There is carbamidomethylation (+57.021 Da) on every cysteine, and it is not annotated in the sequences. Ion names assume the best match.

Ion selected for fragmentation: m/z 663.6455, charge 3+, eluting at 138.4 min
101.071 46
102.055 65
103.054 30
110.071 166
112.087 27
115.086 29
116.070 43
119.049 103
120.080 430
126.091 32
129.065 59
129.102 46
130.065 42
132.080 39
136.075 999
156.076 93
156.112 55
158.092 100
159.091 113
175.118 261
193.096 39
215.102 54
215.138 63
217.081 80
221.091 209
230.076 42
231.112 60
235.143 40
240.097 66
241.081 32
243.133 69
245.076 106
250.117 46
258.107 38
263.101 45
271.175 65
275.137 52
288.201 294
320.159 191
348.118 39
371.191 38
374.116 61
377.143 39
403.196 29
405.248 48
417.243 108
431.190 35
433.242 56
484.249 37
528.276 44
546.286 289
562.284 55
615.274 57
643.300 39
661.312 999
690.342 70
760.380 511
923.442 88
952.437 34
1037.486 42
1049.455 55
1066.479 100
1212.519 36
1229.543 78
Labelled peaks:
mz,ion
175.118,y(1) +R
288.201,y(2) +L
417.243,y(3) +E
546.286,y(4) +E
661.312,y(5) +D
760.380,y(6) +V
923.442,y(7) +Y
1037.486,y(8) +N
221.091,b(2) +YG
320.159,b(3) +V
433.242,b(4) +L
562.284,b(5) +E
690.342,b(6) +Q
952.437,b(8) +FD
1066.479,b(9) +N
1229.543,b(10) +Y
158.092,y(1)-NH3
271.175,y(2)-NH3
528.276,y(4)-H2O
643.300,y(5)-H2O
1049.455,b(9)-NH3
1212.519,b(10)-NH3
193.096,a(2)
405.248,a(4)
215.102,int VD
215.138,int LE-CO
217.081,int DE-CO
230.076,int DN
240.097,int EQ-H2O
243.133,int LE
245.076,int DE
258.107,int EQ
263.101,int FD
371.191,int LEQ
374.116,int DEE
377.143,int FDN
101.071,imm Q
102.055,imm E
112.087,imm R-NH3
120.080,imm F
136.075,imm Y
Interpretation: YGVLEQFDNYVDEELR
Assignment confidence: very high
Alternatives: none
Modified residues: none | Formula: C89H129N21O31 | Calculated mass: 1987.9163 Da | Error: -0.8 ppm | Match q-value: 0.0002 | From protein: Bm10631 (17DIII, Q71TT6) | Order not shown by the fragments: Y1-G2, F7-D8

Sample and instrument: Sample origin: Brugia malayi. The peptides result from digestion with trypsin. MS/MS on Q Exactive, fragmentation by HCD.